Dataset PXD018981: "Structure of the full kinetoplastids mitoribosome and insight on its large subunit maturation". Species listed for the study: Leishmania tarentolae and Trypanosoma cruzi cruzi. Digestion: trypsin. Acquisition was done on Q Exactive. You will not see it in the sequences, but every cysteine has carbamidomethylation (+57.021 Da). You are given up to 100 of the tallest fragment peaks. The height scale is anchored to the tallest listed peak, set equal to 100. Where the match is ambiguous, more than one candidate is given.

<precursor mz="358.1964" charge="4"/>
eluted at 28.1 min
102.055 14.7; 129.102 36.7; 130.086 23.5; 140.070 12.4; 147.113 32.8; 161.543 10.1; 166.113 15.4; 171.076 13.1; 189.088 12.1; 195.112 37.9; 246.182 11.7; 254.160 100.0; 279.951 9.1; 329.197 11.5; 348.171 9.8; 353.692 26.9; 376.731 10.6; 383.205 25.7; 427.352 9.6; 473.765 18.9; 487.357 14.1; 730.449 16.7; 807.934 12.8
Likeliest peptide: RPETDTNEKLVK (prob. 99%)
PTMs: none | Molecular formula: C60H104N18O22 | Theoretical neutral mass: 1428.7573 Da | Precursor mass error: -0.5 ppm | Intensity explained: 66% | Bond coverage: 7 of 11 | Taxon: Trypanosoma cruzi | Residues the ladder does not order: R1-P2, D5-T6, N7-E8, K9-L10
Interpreted peaks:
- y1, 147.113
- y2, 246.182
- y4, 487.357
- y6, 730.449
- y8(2+), 473.765
- b2, 254.160
- b3, 383.205
- y1-H2O, 129.102
- y1-NH3, 130.086
- parent-H2O(4+), 353.692
- E immonium, 102.055